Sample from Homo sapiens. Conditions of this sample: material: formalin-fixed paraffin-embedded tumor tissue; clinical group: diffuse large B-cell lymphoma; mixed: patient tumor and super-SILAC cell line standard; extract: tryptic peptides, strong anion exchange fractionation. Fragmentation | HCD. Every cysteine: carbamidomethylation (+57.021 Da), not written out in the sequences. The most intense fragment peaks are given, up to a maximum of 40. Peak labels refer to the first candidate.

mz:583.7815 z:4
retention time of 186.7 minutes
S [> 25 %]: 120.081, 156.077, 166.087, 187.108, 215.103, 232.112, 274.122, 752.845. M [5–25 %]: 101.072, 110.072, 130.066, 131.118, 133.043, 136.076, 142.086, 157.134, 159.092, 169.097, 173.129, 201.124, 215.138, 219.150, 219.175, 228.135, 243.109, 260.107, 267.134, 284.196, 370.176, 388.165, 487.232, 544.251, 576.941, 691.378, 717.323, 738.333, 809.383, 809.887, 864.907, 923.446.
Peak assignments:
187.108,a2
120.081,imm(F)
215.103,b2
752.845,y14^2+
232.112,internal-CV-CO
156.077,y1
274.122,internal-LC
809.887,y15^2+ iso1
110.072,imm(H)
228.135,internal-VQ
809.383,y15^2+
544.251,y5
717.323,y13^2+
133.043,imm(C(cam))
864.907,y16-NH3^2+
243.109,y2
388.165,internal-CVQ
260.107,internal-CV
487.232,y4
101.072,imm(Q)
738.333,y7
923.446,b17^2+
Putative peptide: DVLCVQIAGLCHDLGHGPFSH
Chance of being right: 90%
Precursor error: +3.4 ppm | Share of listed intensity explained: 70% | Cleavages seen: 9 of 20 | Source protein: Deoxynucleoside triphosphate triphosphohydrolase SAMHD1 (SAMHD1, Q9Y3Z3) | Location: 195-215 | Species: Homo sapiens | Neutral mass: 2331.097 Da | Stretches of unproven order: D1-V2, L3-Q6, G9-L14, G15-H16, P18-F19